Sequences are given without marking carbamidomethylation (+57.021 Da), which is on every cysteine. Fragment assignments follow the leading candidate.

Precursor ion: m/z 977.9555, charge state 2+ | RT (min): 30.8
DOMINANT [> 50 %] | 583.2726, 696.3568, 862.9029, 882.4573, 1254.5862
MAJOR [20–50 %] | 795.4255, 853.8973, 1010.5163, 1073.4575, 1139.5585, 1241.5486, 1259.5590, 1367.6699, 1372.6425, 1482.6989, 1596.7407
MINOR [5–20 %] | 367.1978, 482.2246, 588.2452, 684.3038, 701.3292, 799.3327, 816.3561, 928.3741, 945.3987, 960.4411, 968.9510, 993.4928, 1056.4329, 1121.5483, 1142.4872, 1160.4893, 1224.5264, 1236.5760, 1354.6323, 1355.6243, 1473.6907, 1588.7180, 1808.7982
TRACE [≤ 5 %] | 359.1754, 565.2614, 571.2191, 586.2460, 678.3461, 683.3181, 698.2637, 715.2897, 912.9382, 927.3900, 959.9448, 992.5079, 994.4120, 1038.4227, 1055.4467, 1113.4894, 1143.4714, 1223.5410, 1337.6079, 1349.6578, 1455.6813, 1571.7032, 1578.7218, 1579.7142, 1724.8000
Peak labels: b(3) 359.1754, y(3) 367.1978, y(4) 482.2246, y(5)-H2O 565.2614, b(5)-NH3 571.2191, y(5) 583.2726, b(5) 588.2452, y(6)-H2O 678.3461, b(6)-H2O 683.3181, b(6)-NH3 684.3038, y(6) 696.3568, b(6) 701.3292, y(7) 795.4255, b(7)-NH3 799.3327, b(7) 816.3561, y(15)-H2O 2+ 853.8973, y(15) 2+ 862.9029, y(8) 882.4573, b(8)-H2O 927.3900, b(8)-NH3 928.3741, b(8) 945.3987, precursor-H2O 2+ 968.9510, y(9)-H2O 992.5079, y(9)-NH3 993.4928, y(9) 1010.5163, b(9)-H2O 1055.4467, b(9)-NH3 1056.4329, b(9) 1073.4575, y(10)-H2O 1121.5483, y(10) 1139.5585, b(10)-H2O 1142.4872, b(10)-NH3 1143.4714, b(10) 1160.4893, y(11)-H2O 1236.5760, b(11)-H2O 1241.5486, y(11) 1254.5862, b(11) 1259.5590, y(12)-H2O 1349.6578, b(12)-H2O 1354.6323, b(12)-NH3 1355.6243, y(12) 1367.6699, b(12) 1372.6425, b(13)-H2O 1455.6813, b(13) 1473.6907, y(13) 1482.6989, b(14)-NH3 1571.7032, y(14)-H2O 1578.7218, y(14)-NH3 1579.7142, b(14) 1588.7180, y(14) 1596.7407, y(15) 1724.8000, b(16) 1808.7982
Potential peptides:
1) MVQNDLDEQSVITDGYK, 0.99
Formula: C82H131N21O32S
Intensity explained: 95%
Protein's organism: Staphylococcus aureus
Precursor neutral mass: 1953.896 Da
Residues the ladder does not order: M1-V2, G15-Y16

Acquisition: Source organism: Staphylococcus aureus. The sample: strain: USA300 JE2; material: cells; medium: tryptic soy agar with 100 mM MgCl2; time: 24 h growth; extract: streptavidin enrichment of probe-labelled proteins. Digestion protease: trypsin. The spectra come from LTQ Orbitrap, and fragmentation was by CID.